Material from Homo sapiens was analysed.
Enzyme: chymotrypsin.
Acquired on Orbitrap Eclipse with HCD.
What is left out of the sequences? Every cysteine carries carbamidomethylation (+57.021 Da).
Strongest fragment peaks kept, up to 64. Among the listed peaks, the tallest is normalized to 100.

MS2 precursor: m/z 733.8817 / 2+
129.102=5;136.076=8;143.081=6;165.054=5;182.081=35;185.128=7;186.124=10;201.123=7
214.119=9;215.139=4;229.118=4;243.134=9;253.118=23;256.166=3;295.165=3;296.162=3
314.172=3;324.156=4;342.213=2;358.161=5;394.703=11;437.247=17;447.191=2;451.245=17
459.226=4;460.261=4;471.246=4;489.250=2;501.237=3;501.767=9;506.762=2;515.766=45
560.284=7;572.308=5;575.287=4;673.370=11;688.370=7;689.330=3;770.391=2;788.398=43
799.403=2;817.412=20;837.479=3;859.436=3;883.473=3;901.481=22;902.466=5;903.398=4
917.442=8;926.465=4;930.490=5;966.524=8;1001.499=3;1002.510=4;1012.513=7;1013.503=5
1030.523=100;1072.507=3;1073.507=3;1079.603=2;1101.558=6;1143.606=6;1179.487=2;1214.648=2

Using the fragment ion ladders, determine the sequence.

Converting the precursor at m/z 733.8817 (2+) to neutral mass gives 1465.749 Da.

The y ladder begins at 19.018 (water plus a proton) and is read from the C-terminus:
y1 182.081: +163.063 = Y
y2 253.118: +71.037 = A
y3 324.156: +71.038 = A
Intact peptide (MH+) less the final y ion: 1142.60 = a stretch that the mass alone does not identify

Here is the b series, read from the N-terminus and starting from a proton (1.007):
b2 214.119: +213.112 = a gap consistent with G + R, or N + V
b3 342.213: +128.094 = K
b4 489.250: +147.037 = M(+15.99)
b5 560.284: +71.034 = A
b6 673.370: +113.086 = L/I
b7 788.398: +115.028 = D
b8 901.481: +113.083 = L/I
b9 1030.523: +129.042 = E
b10 1143.606: +113.083 = L/I
b11 1214.648: +71.042 = A
End of the b ladder to MH+ - H2O: 234.10 = a gap consistent with A + Y, or F + S, or H + P

Partial sequence: [213.112]KM[+15.9949]ALDLELAAY. L stands for leucine or isoleucine, which have the same mass.

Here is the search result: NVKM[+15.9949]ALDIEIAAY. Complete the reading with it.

213.112 = NV (calculated 213.111)
Peptide mass: 1465.749 Da (calculated).

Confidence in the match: 99%
Fragment assignments:
- 1030.523: b9
- 515.766: b9++
- 788.398: b7
- 182.081: y1
- 253.118: y2
- 901.481: b8
- 451.245: b8++
- 673.370: b6
- 394.703: b7++
- 186.124: a2
- 243.134: int(IE)
- 214.119: b2
- 136.076: imm(Y)
- 966.524: b9-CH4SO
- 185.128: int(AL)
- 560.284: b5
- 1012.513: b9-H2O
- 201.123: int(LD-CO)
- 143.081: int(AA)
- 1143.606: b10
- 1013.503: b9-NH3
- 572.308: b10++
- 358.161: int(DIE)
- 215.139: int(IE-CO)
- 229.118: int(LD)
- 460.261: int(KM[+15.9949]AL)
- 471.246: int(LDIE)
- 324.156: y3
- 883.473: b8-H2O
- 314.172: int(EIA)
- 296.162: int(EIA-H2O)
- 837.479: b8-CH4SO
- 256.166: int(IAA)
- 506.762: b9-H2O++
- 489.250: b4
- 770.391: b7-H2O
- 1214.648: b11
- 342.213: b3
- 1079.603: b10-CH4SO
- 447.191: int(M[+15.9949]ALD)